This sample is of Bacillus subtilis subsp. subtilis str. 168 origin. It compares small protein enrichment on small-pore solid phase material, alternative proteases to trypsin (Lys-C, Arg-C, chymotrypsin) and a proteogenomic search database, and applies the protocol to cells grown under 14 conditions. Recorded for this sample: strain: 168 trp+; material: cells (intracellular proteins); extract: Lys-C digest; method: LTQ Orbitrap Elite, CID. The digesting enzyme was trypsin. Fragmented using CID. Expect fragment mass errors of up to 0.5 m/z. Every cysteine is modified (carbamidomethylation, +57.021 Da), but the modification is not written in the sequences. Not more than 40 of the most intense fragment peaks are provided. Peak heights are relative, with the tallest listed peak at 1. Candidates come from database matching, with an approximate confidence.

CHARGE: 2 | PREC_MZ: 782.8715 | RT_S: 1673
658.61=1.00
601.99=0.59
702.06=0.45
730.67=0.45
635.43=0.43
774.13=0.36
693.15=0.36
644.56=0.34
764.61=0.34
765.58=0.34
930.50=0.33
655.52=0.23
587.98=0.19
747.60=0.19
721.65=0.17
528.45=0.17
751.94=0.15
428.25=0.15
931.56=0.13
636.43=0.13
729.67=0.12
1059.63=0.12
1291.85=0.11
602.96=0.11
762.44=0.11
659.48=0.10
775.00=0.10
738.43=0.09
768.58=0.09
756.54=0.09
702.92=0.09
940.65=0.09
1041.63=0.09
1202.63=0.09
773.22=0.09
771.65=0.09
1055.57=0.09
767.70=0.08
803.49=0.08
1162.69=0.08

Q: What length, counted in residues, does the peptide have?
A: Its length is 15 residues.

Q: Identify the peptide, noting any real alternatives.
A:
1. APSHLEPAHDFISGS | 99%

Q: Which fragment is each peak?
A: 658.61 b(12)^2+ | 601.99 b(11)^2+ | 702.06 b(13)^2+ | 730.67 b(14)^2+ | 635.43 b(6) | 774.13 prec-18^2+ | 930.50 y(9) | 655.52 y(12)^2+ | 747.60 y(14)^2+ | 528.45 b(10)^2+ | 931.56 y(9) isotope | 636.43 b(6) isotope | 1059.63 y(10) | 762.44 y(7) | 940.65 b(9) | 1041.63 y(10)-18 | 1202.63 b(11) | 1055.57 b(10) | 803.49 b(8)

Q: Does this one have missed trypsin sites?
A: It has none.

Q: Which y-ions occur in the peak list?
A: y7, y9, y10, y12 and y14.

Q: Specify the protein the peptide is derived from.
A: Uncharacterized protein YuaE (yuaE, O32078), residues 81 to 95.

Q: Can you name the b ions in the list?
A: b6, b8, b9, b10, b11, b12, b13 and b14.